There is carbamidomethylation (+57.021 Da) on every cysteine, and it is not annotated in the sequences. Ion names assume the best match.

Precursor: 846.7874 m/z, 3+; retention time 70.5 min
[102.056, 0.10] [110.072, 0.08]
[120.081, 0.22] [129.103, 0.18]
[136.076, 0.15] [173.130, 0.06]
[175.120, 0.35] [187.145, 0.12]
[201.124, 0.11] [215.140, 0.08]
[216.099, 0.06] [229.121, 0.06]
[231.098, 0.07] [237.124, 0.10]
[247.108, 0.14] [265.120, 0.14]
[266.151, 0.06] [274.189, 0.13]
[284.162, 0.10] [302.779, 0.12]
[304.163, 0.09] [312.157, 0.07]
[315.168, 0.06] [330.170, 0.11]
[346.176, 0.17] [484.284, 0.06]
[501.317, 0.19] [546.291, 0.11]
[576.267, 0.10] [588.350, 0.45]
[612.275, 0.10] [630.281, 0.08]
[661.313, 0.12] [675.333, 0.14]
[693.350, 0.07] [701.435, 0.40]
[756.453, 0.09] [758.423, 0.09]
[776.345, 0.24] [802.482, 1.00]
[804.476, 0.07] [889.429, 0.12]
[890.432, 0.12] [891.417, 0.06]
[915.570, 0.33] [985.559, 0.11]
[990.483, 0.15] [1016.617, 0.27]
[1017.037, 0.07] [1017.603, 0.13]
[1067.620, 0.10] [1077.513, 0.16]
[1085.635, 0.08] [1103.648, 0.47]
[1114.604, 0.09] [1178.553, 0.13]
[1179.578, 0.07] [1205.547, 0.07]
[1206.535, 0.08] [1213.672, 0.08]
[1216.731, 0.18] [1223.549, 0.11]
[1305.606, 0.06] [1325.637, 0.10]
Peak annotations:
| m/z | ion |
|---|---|
| 175.120 | y1 |
| 274.189 | y2 |
| 501.317 | y4 |
| 588.350 | y5 |
| 701.435 | y6 |
| 802.482 | y7 |
| 915.570 | y8 |
| 1016.617 | y9 |
| 1103.648 | y10 |
| 1216.731 | y11 |
| 265.120 | b2 |
| 693.350 | b6 |
| 1223.549 | b11 |
| 1085.635 | y10-H2O |
| 247.108 | b2-H2O |
| 346.176 | b3-H2O |
| 576.267 | b5-H2O |
| 675.333 | b6-H2O |
| 890.432 | b8-H2O |
| 891.417 | b8-NH3 |
| 1205.547 | b11-H2O |
| 237.124 | a2 |
| 173.130 | TV-CO internal |
| 187.145 | TL-CO internal |
| 201.124 | TV internal |
| 215.140 | TL internal |
| 216.099 | NT internal |
| 229.121 | VE internal |
| 231.098 | ET internal |
| 312.157 | TVE-H2O internal |
| 315.168 | TVN internal |
| 330.170 | TVE internal |
| 102.056 | imm(E) |
| 136.076 | imm(Y) |
Best candidate: YTVETVNTEEGVISTLTISNIVR (0.99)
Mods: none | Elemental formula: C110H184N28O40 | Matched intensity: 65% | Bond coverage: 13 of 22 | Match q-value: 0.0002 | Order taken from the database: Y1-T2, V3-V6, N7-G11, N20-I21

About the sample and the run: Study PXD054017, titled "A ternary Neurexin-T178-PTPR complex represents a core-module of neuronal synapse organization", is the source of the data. The study's record names Mus musculus and Rattus norvegicus. The proteins were cleaved with trypsin. Fragment ions were generated by HCD.